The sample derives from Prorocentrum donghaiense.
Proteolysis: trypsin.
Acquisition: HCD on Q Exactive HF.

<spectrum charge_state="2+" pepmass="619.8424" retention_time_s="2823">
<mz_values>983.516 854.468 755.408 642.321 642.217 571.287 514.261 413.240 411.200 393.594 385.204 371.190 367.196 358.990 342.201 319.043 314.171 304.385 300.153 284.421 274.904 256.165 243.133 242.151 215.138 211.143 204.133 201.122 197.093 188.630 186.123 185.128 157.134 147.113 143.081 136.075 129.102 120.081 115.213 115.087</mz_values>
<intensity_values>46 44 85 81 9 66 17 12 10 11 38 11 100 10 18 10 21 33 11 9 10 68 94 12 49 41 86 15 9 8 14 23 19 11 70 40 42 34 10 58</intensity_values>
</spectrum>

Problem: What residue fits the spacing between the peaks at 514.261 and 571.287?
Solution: The observed gap, 57.026, agrees with the residue mass of glycine (G), 57.021.

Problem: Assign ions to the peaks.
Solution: y1 (147.11), y2 (204.13), y3 (367.20), y4 (514.26), y5 (571.29), y6 (642.32), y7 (755.41), y8 (854.47), y9 (983.52), b2 (143.08), b3 (256.17), b4 (385.20), y1-H2O (129.10), y2-H2O (186.12), a2 (115.09), int. AL-CO (157.13), int. AL (185.13), int. LE-CO (215.14), int. LAG (242.15), int. LE (243.13), int. ALE (314.17), int. LEV (342.20), int. ALEV (413.24), imm(F) (120.08), imm(Y) (136.08)

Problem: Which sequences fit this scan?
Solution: AALEVLAGFYGK
Chance of being right: 0.99

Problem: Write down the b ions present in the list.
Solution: b2, b3 and b4.